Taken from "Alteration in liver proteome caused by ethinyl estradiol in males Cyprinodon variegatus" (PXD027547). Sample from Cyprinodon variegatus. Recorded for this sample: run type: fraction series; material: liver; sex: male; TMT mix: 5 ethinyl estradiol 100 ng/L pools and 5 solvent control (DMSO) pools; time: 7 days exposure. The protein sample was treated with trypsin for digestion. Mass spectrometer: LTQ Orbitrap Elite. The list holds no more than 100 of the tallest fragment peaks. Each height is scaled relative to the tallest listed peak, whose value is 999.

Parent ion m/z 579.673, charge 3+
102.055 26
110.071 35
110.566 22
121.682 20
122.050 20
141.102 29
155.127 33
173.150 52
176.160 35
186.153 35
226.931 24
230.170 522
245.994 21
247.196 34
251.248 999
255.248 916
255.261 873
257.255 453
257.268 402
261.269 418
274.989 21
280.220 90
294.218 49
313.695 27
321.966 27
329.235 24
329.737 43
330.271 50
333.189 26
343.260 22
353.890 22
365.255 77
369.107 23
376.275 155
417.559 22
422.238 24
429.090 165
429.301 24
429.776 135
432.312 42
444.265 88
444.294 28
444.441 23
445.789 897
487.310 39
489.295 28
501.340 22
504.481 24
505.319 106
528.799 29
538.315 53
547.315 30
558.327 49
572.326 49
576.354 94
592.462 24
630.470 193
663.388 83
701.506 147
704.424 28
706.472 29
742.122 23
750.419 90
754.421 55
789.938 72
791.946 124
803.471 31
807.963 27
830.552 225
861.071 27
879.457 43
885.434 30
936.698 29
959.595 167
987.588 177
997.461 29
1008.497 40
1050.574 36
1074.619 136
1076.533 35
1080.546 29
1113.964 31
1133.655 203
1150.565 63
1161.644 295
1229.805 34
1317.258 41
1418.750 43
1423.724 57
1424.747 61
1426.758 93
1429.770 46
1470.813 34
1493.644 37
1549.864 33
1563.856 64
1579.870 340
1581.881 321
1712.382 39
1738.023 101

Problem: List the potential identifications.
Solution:
#1 (+229.16)-K(+229.16)AAEESSAEK(+229.16), 99%

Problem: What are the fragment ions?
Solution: tag ion 230.170; b7 1161.644; a7 1133.655; a2 630.470; b5 987.588; a5 959.595; y1 376.275; a3 701.506; b6 1074.619; b4²⁺ 429.776; y2 505.319; y3 576.354; y5 750.419; y4 663.388; b3²⁺ 365.255; b7-H2O²⁺ 572.326; b1²⁺ 294.218; y6 879.457; b2²⁺ 329.737; y7 1008.497; y2-H2O 487.310; E immonium 102.055

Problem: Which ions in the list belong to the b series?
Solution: b1, b2, b3, b4, b5, b6 and b7.

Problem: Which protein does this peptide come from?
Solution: LIM domain and actin-binding protein 1-like (A0A3Q2G8V0), residues 42 to 51.

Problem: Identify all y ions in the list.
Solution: y1, y2, y3, y4, y5, y6 and y7.

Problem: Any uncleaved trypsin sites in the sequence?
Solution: The count is 1, after K1.